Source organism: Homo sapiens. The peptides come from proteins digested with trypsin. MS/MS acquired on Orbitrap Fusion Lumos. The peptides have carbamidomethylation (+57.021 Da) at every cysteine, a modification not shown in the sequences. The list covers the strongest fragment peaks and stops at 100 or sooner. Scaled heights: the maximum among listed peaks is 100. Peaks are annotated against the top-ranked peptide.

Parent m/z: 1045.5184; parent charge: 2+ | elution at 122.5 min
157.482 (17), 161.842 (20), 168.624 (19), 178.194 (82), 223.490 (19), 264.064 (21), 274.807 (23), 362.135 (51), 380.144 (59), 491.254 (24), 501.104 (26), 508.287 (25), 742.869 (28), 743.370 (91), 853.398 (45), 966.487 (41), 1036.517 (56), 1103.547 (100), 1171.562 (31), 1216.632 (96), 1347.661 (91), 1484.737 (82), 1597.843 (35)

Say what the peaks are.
{"b3-H2O": 362.135, "b3": 380.144, "y4-NH3": 491.254, "y4": 508.287, "y12^2": 742.869, "b6": 743.370, "y7": 853.398, "y8": 966.487, "prec-H2O^2": 1036.517, "y9": 1103.547, "y10": 1216.632, "y11": 1347.661, "y12": 1484.737}

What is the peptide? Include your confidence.
ESYILHMIHLSEELGYR (confidence 0.99)

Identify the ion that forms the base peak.
You are looking at y9 at m/z 1103.547, which corresponds to the last 9 residues (HLSEELGYR), charge 1+.

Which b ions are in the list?
b3 and b6.

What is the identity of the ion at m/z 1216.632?
The signal at m/z 1216.632 corresponds to y10, namely the last 10 residues (IHLSEELGYR), charge 1+.

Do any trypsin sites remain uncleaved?
There are none.